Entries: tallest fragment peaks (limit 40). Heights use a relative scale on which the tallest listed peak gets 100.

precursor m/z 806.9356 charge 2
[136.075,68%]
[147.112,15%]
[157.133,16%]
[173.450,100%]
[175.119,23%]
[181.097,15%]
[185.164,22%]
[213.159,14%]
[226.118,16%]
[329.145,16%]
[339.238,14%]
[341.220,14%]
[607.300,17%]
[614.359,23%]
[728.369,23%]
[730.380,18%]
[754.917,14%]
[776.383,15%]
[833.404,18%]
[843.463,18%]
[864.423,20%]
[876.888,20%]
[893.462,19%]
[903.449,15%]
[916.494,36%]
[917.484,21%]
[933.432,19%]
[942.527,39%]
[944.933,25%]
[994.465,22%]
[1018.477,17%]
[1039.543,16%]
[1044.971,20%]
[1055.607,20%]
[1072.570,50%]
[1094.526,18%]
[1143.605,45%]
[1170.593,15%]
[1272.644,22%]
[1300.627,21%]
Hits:
- K(fo)ALEAGVNQLADTVR: long shot
- (fo)-KALEAGVNQLADTVR: long shot
Neutral mass: 1611.857 Da
Ions assigned for the first candidate: y1 175.119 | b3 341.220 | y8 916.494 | y10 1072.570 | y11 1143.605 | y12 1272.644

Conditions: Sample conditions: material: cell lysate; treatment: vehicle (DMSO); time: 4 h. Digestion enzyme: trypsin. Instrument for these spectra: Orbitrap Fusion.